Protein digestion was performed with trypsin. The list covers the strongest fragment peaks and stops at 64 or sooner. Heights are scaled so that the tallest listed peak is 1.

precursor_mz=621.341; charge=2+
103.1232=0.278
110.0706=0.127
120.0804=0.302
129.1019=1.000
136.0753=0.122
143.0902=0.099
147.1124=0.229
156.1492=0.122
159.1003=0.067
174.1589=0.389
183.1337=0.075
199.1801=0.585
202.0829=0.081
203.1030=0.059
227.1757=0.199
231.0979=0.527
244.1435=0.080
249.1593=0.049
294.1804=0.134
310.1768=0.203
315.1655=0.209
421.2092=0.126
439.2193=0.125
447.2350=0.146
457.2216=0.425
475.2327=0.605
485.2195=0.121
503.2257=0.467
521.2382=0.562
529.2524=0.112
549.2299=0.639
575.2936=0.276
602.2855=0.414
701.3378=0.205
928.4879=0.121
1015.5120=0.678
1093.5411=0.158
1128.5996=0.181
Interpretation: ILSNLVYEYK 0.99
Elemental formula: C59H92N12O17
Cleavages seen: 8 of 9
Assignments: y1-H2O 129.1019; Y immonium 136.0753; y1 147.1124; a2 199.1801; b2 227.1757; y2 310.1768; LSN internal 315.1655; y3-H2O 421.2092; y3 439.2193; y4 602.2855; y5 701.3378; y7 928.4879; y8 1015.5120; y9 1128.5996